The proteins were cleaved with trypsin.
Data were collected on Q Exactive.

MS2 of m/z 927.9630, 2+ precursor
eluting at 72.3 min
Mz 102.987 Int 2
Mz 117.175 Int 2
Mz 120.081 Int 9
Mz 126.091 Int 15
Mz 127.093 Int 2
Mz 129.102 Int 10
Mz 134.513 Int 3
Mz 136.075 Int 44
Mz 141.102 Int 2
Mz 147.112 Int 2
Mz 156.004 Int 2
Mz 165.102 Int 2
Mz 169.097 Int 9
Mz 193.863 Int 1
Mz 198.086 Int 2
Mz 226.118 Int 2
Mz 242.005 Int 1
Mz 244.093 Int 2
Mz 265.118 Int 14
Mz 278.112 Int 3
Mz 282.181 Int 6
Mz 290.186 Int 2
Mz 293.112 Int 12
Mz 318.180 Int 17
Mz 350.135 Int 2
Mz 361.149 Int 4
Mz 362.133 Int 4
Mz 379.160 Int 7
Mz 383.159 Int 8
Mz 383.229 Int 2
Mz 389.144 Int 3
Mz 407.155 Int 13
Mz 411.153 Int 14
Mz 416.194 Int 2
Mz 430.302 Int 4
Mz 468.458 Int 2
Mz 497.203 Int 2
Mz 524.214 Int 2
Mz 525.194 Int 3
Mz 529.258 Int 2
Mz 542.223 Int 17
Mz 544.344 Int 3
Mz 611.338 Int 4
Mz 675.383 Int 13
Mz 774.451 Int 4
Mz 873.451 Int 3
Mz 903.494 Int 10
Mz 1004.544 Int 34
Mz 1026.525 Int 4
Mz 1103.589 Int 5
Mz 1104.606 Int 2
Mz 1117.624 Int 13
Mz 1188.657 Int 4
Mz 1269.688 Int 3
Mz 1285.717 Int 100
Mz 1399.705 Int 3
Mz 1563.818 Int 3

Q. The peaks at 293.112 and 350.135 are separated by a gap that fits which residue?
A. The residue mass of glycine (G) is 57.021, which matches the gap of 57.023.

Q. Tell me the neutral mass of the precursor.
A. 1853.911 Da, found by subtracting 1.00728 from the m/z and multiplying the difference by 2.

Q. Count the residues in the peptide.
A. 16 residues in total.

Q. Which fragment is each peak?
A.
- 126.09: Imm-K(ac)-NH3
- 127.09: Imm-K(ac)-NH3 isotope
- 129.10: y1-H2O
- 136.08: Imm-Y
- 141.10: internal PA-CO
- 147.11: y1
- 169.10: internal PA
- 244.09: internal EGG
- 265.12: a2
- 278.11: internal GGY
- 282.18: internal PAL
- 293.11: b2
- 350.14: b3
- 379.16: a4
- 383.23: internal PALT
- 389.14: b4-H2O
- 407.16: b4
- 416.19: internal MNK[Acetyl]
- 430.30: y3
- 544.34: y4
- 611.34: internal PALTEV
- 675.38: y5
- 774.45: y6
- 903.49: y7
- 1004.54: y8
- 1117.62: y9
- 1188.66: y10
- 1285.72: y11

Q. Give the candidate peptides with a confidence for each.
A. YEGGYPALTEVMNK[Acetyl]LK [0.99]

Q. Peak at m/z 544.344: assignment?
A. The peak at m/z 544.344 is the ion y4, which here means the last 4 residues (NKLK), charge 1+.

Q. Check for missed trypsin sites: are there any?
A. Count: 0.

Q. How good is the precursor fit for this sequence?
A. Error -6.4 ppm vs. calculated m/z 927.9689.